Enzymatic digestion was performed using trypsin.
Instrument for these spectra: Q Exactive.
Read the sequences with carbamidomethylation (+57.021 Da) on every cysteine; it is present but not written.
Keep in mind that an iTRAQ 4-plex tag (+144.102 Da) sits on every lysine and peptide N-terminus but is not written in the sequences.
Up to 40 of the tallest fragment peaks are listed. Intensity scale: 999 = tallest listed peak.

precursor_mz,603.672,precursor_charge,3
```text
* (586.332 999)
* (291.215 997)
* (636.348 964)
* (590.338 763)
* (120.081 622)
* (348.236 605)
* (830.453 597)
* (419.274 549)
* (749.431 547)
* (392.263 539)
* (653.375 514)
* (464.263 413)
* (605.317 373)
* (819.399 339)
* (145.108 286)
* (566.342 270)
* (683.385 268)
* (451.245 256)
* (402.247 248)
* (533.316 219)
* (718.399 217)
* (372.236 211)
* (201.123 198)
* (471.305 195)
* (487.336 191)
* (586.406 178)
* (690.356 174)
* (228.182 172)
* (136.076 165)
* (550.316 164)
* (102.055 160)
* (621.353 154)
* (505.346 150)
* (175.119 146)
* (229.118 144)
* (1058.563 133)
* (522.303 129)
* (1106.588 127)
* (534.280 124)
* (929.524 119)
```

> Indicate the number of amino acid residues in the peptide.
It has 14 residues.

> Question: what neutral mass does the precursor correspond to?
1807.994 Da [(m/z − 1.00728) × 3].

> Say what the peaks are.
291.215 = y1; 419.274 = y2; 533.316 = y4; 590.338 = y5; 522.303 = b3; 636.348 = b4; 749.431 = b5; 1106.588 = b8; 402.247 = y2-NH3; 102.055 = imm. E; 136.076 = imm. Y; 145.108 = whole tag

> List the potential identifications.
YTLNILEDIGGGQK - 0.99